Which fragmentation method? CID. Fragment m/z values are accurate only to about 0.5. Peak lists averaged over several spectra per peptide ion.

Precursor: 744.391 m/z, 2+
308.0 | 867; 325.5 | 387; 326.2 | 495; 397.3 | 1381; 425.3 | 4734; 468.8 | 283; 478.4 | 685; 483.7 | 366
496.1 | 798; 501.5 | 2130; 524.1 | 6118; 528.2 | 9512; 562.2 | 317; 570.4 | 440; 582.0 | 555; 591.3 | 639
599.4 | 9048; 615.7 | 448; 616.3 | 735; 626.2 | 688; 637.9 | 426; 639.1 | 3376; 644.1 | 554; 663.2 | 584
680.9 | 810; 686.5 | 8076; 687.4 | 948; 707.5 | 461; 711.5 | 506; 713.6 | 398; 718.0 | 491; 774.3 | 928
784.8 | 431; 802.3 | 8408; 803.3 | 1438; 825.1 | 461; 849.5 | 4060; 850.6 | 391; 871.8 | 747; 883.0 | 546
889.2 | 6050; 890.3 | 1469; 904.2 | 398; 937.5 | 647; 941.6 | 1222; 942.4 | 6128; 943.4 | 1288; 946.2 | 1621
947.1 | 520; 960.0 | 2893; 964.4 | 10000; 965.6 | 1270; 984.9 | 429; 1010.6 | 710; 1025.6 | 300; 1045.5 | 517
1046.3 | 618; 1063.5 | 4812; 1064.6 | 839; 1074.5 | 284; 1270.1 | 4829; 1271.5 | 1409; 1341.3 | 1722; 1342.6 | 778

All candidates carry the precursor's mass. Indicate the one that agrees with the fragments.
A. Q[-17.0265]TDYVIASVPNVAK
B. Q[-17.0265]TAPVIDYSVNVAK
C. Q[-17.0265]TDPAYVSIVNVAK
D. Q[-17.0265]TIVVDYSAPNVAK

Final answer: D, Q[-17.0265]TIVVDYSAPNVAK. Totals of matched b and y ions: 5 for A, 3 for B, 5 for C and 16 for D.

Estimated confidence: very strong
Annotation:
y5: 528.2
y6: 599.4
y7: 686.5
y8: 849.5
y9: 964.4
y10: 1063.5
b3: 326.2
b5: 524.1
b6: 639.1
b7: 802.3
b8: 889.2
y10-H2O: 1045.5
b3-H2O: 308.0
b9-H2O: 942.4
a4: 397.3
a5: 496.1
a7: 774.3
y8++ or b4: 425.3
y7 isotope: 687.4
b7 isotope: 803.3
y8 isotope: 850.6
b8 isotope: 890.3
y9 isotope: 965.6
y10 isotope: 1064.6